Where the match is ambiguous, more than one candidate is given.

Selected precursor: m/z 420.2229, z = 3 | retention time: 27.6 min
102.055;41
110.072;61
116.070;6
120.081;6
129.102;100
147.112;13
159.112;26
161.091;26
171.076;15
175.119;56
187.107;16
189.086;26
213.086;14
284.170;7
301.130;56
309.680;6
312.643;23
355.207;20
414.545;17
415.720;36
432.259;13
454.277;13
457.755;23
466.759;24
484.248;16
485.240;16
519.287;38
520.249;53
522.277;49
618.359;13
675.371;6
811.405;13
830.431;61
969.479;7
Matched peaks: E immonium (102.055), H immonium (110.072), y1 (175.119), y5(2+) (309.680), b5-NH3(2+) (312.643), prec-NH3(3+) (414.545), y7(2+) (415.720), y3 (432.259), y8(2+) (484.248), y4 (519.287), y5 (618.359), y7 (830.431)
Candidate: KYHPDVSKER (prob. 99%)
Calculated mass: 1257.6466 Da
Error: +0.2 ppm
Matched intensity: 42%
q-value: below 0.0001
Protein: Curved DNA-binding protein (cbpA, Q88DH7)
Species: Pseudomonas putida

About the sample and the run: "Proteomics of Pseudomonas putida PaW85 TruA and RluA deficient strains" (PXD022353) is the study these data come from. Source species: Pseudomonas putida KT2440. Recorded for this sample: strain: PaW85 (KT2440 isogenic); material: whole cells; genotype: rluA deletion; medium: M9 glucose + casamino acids; time: mid-log phase. Enzymatic digestion was performed using trypsin. The experiment used LTQ Orbitrap XL as its mass spectrometer.